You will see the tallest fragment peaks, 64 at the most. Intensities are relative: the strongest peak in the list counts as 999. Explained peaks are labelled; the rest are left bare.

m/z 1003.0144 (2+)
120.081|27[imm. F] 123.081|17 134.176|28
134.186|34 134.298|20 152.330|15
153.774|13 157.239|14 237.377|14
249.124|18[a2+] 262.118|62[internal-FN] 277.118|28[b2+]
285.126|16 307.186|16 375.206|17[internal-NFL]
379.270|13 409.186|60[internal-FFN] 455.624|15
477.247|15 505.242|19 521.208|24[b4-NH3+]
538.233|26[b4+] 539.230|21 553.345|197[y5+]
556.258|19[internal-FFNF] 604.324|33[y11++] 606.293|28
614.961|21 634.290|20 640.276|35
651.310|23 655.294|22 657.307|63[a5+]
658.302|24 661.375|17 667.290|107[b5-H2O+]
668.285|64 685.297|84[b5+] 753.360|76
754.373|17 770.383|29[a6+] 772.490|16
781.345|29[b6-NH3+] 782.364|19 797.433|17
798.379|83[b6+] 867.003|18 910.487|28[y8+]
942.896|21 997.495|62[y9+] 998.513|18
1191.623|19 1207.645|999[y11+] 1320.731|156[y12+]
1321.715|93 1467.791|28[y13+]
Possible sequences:
* EFFNFLPLSNQDPAPIR - 0.90
Modifications: none; Molecular formula: C94H137N23O26; Calculated mass: 2004.0105 Da; Matched intensity: 72%; Bonds covered: 7 of 16; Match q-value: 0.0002; Protein match: Propionyl-CoA carboxylase beta chain, mitochondrial (Pccb, A6I2G1); Residues: 275-291; Observed mass: 2004.014 Da; Order not fixed by the main ion series: E1-F2, F3-N4, P7-L8, N10-D12, P13-R17

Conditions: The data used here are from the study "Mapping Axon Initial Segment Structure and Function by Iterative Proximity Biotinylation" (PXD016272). The sample was prepared from Rattus norvegicus. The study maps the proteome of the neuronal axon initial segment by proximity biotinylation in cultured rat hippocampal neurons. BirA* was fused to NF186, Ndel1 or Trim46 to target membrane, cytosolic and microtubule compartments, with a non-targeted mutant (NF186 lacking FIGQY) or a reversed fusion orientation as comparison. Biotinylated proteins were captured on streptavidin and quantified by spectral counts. Experimental condition: strain: Sprague-Dawley; material: primary hippocampal neurons; extract: streptavidin pull-down of biotinylated proteins. Proteolytic enzyme: trypsin. The experiment used HCD for fragmentation.